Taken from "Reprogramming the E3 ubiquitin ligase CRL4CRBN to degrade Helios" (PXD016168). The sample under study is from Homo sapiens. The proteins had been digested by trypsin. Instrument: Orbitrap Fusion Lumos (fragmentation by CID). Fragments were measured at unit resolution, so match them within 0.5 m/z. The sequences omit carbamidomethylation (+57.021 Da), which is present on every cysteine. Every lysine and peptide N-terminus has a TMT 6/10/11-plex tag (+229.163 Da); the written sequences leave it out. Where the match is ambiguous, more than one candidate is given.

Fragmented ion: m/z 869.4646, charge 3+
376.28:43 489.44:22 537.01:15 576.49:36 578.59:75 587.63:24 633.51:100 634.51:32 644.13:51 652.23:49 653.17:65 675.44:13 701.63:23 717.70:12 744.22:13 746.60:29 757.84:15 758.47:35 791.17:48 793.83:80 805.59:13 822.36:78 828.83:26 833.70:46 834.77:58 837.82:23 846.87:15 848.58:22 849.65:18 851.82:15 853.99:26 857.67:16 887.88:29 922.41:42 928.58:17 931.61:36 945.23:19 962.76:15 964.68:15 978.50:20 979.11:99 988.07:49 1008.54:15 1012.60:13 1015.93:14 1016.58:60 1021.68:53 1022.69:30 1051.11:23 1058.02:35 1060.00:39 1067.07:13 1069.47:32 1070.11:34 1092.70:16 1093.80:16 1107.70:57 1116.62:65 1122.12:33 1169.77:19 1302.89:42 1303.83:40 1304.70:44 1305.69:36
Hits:
1. GTHSQGQFTMPLAGMSLGSLK [99%]
Modifications: only the fixed ones; Formula: C108[13C]8H190N28[15N]2O33S2; Theoretical neutral mass: 2605.3762 Da; Explained intensity: 46%; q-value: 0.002; Source protein: Intermembrane lipid transfer protein VPS13D (VPS13D, Q5THJ4); Residues: 2099-2119; Protein's organism: Homo sapiens; Precursor neutral mass: 2605.372 Da
Fragment annotation:
y(4): 633.51
b(13)^2+: 793.83
b(14)^2+: 822.36
b(10)^2+: 653.17
y(8): 1021.68
y(11)^2+: 652.23
y(6): 833.70
b(10): 1304.70
y(1): 376.28
y(11): 1302.89
y(11) iso1: 1303.83
b(19)^2+: 1060.00
y(3): 576.49
b(10) iso1: 1305.69
y(4) iso1: 634.51
y(8) iso1: 1022.69
y(5): 746.60
b(15)^2+: 887.88
b(9)^2+: 587.63
b(11)^2+: 701.63
y(2): 489.44
y(9): 1092.70
b(12)^2+: 757.84
y(7): 964.68
b(8)^2+: 537.01
y(12)^2+: 717.70